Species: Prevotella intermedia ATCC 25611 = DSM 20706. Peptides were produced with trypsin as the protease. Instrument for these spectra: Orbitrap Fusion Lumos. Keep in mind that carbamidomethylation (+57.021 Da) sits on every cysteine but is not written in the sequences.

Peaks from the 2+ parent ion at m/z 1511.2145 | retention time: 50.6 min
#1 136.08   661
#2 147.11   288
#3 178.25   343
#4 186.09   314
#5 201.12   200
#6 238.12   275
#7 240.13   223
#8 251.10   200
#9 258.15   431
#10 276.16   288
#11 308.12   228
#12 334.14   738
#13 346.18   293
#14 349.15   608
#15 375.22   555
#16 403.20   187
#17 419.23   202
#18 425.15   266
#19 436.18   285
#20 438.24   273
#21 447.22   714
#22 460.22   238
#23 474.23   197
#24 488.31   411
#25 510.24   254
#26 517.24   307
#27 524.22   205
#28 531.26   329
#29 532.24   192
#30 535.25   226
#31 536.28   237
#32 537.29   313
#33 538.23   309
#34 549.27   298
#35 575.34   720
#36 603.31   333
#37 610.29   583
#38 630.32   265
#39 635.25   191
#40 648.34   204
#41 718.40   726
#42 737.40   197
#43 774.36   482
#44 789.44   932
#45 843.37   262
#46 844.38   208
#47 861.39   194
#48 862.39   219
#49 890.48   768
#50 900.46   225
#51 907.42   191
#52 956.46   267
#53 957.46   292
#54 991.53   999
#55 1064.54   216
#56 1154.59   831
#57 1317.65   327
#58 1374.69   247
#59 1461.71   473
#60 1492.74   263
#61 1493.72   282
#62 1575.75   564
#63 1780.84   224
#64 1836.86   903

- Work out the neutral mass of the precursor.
  3020.414 Da, which is the difference m/z − 1.00728 multiplied by 2.

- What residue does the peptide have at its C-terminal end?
  K (lysine).

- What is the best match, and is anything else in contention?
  {"LSYGQVGGYM(ox)IGGFNSGYYTTAE(me)SIVEK": "fairly high"}

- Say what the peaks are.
  y9 = 991.53, y7 = 789.44, y17 = 1836.86, y10 = 1154.59, y8 = 890.48, y6 = 718.40, y5 = 575.34, immonium Y = 136.08, internal YGQ = 349.15, y14 = 1575.75, y3 = 375.22, y13 = 1461.71, y2-H2O = 258.15, y4 = 488.31, b5-H2O = 531.26, y11 = 1317.65, internal GQ = 186.09, b5 = 549.27, b3-H2O = 346.18, y1 = 147.11, y2 = 276.16, internal SYGQ = 436.18, internal GGYM(ox) = 425.15, b6-H2O = 630.32, y12 = 1374.69, internal SYG = 308.12, b6 = 648.34, internal SY = 251.10, b2 = 201.12, b5-NH3 = 532.24, b9-H2O = 907.42, b4-H2O = 403.20

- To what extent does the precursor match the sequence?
  The calculated m/z comes out at 1511.2130, for an error of +1.0 ppm.